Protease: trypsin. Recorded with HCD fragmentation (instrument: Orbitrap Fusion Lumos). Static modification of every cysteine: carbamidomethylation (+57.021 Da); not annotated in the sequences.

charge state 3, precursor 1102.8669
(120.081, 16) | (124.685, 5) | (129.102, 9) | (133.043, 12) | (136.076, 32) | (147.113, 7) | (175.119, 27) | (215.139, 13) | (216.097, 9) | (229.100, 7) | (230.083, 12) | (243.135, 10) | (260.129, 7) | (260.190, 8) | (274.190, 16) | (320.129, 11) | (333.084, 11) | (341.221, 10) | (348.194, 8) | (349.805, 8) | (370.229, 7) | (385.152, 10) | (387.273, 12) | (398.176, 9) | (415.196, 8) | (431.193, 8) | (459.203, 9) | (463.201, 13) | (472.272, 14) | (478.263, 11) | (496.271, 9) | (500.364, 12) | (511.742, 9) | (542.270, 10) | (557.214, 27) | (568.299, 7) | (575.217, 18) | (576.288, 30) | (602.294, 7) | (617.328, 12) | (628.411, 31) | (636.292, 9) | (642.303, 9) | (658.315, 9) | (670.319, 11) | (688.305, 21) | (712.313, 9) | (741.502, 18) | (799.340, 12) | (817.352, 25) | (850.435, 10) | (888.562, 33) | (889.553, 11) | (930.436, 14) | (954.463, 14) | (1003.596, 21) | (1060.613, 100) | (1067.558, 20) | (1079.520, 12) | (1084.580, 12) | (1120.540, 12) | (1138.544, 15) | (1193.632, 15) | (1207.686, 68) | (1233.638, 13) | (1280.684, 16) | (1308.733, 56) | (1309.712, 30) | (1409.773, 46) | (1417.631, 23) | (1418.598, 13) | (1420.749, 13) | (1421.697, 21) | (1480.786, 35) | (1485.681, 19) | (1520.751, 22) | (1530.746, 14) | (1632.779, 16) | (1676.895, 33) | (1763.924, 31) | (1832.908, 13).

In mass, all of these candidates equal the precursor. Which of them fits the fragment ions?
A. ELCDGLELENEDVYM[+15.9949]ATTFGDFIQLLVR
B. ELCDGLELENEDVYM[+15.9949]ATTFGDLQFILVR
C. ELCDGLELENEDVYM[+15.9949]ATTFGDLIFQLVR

ELCDGLELENEDVYM[+15.9949]ATTFGDFIQLLVR, option A. Matched ions (b and y): 17 for A, 15 for B and 14 for C.

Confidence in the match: fairly high
Annotated peaks:
  1060.613 y(9)+
  1207.686 y(10)+
  1308.733 y(11)+
  1409.773 y(12)+
  888.562 y(7)+
  136.076 immonium Y
  628.411 y(5)+
  175.119 y(1)+
  817.352 b(7)+
  1003.596 y(8)+
  688.305 b(6)+
  741.502 y(6)+
  575.217 b(5)+
  120.081 immonium F
  274.190 y(2)+
  930.436 b(8)+
  215.139 a(2)+
  387.273 y(3)+
  500.364 y(4)+
  799.340 b(7)-H2O+
  133.043 immonium C(cam)
  333.084 internal CDG
  320.129 internal M[+15.9949]AT
  243.135 b(2)+
  385.152 b(3)-H2O+